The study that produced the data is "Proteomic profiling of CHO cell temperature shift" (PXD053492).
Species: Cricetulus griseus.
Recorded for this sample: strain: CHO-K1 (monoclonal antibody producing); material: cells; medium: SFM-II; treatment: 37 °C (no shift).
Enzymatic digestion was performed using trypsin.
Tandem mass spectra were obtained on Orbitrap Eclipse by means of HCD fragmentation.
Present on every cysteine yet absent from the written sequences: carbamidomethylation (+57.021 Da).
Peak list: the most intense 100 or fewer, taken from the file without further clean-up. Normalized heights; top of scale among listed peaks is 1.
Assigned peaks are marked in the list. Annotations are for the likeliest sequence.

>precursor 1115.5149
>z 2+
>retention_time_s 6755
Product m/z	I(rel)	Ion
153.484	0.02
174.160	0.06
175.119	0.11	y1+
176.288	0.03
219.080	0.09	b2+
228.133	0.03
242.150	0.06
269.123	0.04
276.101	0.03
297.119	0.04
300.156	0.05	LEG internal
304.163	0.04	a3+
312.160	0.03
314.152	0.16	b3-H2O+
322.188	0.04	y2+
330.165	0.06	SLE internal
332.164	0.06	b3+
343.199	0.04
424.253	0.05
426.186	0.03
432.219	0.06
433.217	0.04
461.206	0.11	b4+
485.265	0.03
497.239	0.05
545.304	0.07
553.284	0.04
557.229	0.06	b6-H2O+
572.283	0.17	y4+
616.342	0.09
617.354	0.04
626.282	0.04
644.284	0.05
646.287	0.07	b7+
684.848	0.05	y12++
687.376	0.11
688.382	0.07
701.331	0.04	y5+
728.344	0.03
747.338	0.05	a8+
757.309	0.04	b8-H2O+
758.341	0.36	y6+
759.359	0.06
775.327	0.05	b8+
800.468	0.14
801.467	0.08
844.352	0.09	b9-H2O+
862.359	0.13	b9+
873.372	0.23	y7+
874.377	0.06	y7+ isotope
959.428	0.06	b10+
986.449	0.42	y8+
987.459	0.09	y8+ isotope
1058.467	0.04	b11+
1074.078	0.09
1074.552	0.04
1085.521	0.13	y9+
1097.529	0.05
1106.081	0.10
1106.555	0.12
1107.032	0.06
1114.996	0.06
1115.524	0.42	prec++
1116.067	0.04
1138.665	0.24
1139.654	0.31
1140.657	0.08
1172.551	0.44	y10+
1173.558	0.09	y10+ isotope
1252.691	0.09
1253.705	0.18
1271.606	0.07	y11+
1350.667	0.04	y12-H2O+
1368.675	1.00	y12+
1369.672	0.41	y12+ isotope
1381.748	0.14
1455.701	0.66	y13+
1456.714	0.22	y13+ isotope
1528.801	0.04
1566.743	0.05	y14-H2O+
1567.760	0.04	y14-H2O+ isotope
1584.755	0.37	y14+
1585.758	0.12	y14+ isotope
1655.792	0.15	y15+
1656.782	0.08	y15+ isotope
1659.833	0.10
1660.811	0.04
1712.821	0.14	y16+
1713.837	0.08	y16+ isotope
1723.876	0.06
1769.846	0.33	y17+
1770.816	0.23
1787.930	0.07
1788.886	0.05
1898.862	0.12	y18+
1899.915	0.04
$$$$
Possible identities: {"MSLEGGAESPVSVLDGESYFR": 0.99}
PTMs: none; Calculated mass: 2229.0260 Da; Explained intensity: 68%; Cleavages seen: 18 of 20; Protein match: Caspase-8 (Casp8, B2CMK5); Protein positions: 187-207; Species: Cricetulus griseus; Precursor neutral mass: 2229.015 Da; Order not fixed by the main ion series: M1-S2, S18-Y19